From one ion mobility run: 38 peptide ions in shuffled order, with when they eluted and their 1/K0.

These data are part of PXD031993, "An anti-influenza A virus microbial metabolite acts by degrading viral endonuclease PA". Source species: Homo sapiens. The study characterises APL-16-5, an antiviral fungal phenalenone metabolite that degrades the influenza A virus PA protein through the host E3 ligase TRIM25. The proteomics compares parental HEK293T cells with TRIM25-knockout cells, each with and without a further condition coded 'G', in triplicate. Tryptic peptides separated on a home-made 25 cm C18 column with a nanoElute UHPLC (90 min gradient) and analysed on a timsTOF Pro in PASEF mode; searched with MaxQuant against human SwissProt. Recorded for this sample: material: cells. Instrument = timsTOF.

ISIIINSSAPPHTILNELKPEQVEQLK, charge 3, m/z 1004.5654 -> 1/K0 1.107, RT 66.7 min
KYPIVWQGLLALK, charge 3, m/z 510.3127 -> 1/K0 0.835, RT 73.9 min
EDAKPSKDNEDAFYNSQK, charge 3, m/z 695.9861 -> 1/K0 0.895, RT 11.0 min
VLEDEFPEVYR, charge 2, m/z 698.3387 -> 1/K0 0.977, RT 51.7 min
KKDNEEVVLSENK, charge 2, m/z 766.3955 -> 1/K0 1.017, RT 9.3 min
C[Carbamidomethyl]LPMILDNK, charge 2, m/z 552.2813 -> 1/K0 0.899, RT 48.7 min
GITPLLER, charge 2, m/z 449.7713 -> 1/K0 0.822, RT 38.7 min
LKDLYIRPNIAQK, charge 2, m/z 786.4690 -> 1/K0 1.092, RT 29.0 min
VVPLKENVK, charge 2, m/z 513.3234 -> 1/K0 0.880, RT 12.3 min
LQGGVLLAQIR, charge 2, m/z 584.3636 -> 1/K0 0.920, RT 53.0 min
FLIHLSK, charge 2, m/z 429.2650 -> 1/K0 0.819, RT 35.4 min
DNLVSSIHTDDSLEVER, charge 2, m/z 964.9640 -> 1/K0 1.154, RT 43.3 min
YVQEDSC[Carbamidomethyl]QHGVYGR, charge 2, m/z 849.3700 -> 1/K0 1.092, RT 10.3 min
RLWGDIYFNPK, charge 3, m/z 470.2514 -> 1/K0 0.817, RT 52.5 min
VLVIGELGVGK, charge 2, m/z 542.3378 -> 1/K0 0.888, RT 56.7 min
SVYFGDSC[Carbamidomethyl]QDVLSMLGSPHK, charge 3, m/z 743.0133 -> 1/K0 0.991, RT 68.5 min
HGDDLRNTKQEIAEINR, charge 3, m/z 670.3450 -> 1/K0 0.905, RT 18.6 min
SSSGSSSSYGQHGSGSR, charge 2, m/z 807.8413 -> 1/K0 1.069, RT 6.6 min
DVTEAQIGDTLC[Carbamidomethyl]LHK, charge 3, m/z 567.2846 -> 1/K0 0.846, RT 43.3 min
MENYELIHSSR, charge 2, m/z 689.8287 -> 1/K0 1.018, RT 23.0 min
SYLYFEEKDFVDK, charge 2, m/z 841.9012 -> 1/K0 1.114, RT 50.7 min
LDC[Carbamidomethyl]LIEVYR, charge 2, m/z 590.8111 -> 1/K0 0.938, RT 50.1 min
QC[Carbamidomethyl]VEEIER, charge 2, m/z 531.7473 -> 1/K0 0.883, RT 13.1 min
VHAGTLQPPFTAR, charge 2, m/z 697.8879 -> 1/K0 0.994, RT 32.2 min
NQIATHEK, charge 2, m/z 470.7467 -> 1/K0 0.825, RT 6.1 min
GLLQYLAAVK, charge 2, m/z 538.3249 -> 1/K0 0.891, RT 72.0 min
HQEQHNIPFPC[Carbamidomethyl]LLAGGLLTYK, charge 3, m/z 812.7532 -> 1/K0 0.955, RT 74.8 min
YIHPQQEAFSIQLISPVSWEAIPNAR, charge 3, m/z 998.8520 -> 1/K0 1.037, RT 81.0 min
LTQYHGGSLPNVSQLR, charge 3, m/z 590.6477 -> 1/K0 0.816, RT 37.4 min
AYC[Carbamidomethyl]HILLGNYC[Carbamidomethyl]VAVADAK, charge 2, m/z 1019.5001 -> 1/K0 1.230, RT 52.7 min
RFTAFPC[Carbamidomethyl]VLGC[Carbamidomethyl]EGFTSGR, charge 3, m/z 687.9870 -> 1/K0 0.871, RT 60.4 min
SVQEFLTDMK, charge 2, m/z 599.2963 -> 1/K0 0.942, RT 51.6 min
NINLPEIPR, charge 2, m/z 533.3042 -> 1/K0 0.835, RT 50.5 min
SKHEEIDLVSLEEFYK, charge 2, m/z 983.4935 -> 1/K0 1.174, RT 60.5 min
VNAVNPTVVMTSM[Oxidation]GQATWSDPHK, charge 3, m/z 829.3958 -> 1/K0 1.028, RT 52.0 min
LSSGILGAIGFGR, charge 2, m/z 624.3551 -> 1/K0 0.935, RT 71.7 min
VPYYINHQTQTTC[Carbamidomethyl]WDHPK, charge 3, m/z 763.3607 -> 1/K0 0.985, RT 27.8 min
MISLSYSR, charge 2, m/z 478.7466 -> 1/K0 0.837, RT 34.2 min